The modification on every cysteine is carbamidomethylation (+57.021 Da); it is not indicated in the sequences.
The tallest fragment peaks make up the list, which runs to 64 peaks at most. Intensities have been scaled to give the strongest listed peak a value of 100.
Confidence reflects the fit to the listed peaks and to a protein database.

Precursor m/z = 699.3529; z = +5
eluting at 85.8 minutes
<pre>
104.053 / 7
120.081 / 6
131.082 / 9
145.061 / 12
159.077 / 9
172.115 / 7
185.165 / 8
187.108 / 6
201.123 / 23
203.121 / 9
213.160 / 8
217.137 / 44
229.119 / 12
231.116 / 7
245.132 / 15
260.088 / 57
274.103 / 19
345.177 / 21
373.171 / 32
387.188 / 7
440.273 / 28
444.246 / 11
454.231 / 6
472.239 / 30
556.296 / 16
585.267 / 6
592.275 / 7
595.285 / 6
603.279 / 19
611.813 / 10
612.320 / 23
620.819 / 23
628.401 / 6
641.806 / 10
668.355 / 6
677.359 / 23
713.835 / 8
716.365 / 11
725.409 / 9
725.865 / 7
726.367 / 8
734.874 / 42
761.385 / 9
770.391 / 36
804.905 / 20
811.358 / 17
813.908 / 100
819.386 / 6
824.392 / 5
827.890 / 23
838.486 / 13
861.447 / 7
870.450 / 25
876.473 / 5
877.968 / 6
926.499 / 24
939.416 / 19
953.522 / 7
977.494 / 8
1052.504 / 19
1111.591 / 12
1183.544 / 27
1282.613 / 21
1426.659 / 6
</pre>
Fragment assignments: 104.053 = M immonium, 131.082 = int TG-CO, 145.061 = b2, 159.077 = int TG, 185.165 = int IV-CO, 201.123 = int LS, 203.121 = int VM-CO, 213.160 = int IV, 217.137 = int MI-CO, 229.119 = int DI, 231.116 = int VM, 245.132 = int MI, 260.088 = b3, 274.103 = int SAD, 345.177 = a4, 373.171 = b4, 387.188 = int LSAD, 440.273 = y3, 444.246 = a5, 454.231 = b5-H2O, 472.239 = b5, 556.296 = y10^2, 585.267 = b6-H2O, 603.279 = b6, 611.813 = y11-H2O^2, 612.320 = y5, 620.819 = y11^2, 668.355 = y12-H2O^2, 677.359 = y12^2, 713.835 = b14^2, 716.365 = b7, 725.409 = y6, 725.865 = y13-H2O^2, 726.367 = y13-NH3^2, 734.874 = y13^2, 804.905 = y15-H2O^2, 813.908 = y15^2, 819.386 = b16-NH3^2, 827.890 = b16^2, 838.486 = y7, 861.447 = y16-H2O^2, 870.450 = y16^2, 953.522 = y8, 977.494 = b19^2, 1111.591 = y10, 1426.659 = b14
Proposed peptide: SGDIVMIQSEHTGAIDVLSADLESADLLGDHRK (confident)
Modifications: none
Formula: C147H242N42O54S
Matched intensity: 78%
Bonds covered: 20 of 32
Protein: Protein TMED8 (TMED8, Q6PL24)

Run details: The sample was taken from Homo sapiens. Experimental condition: extract: whole proteome; method: triplex SILAC (light/medium/heavy), basic reversed-phase fractionation, Q Exactive; silac mix: light DMSO, medium lenalidomide 1 uM, heavy lenalidomide 10 uM; fraction: 07. Cleaved with trypsin. The method of fragmentation was HCD.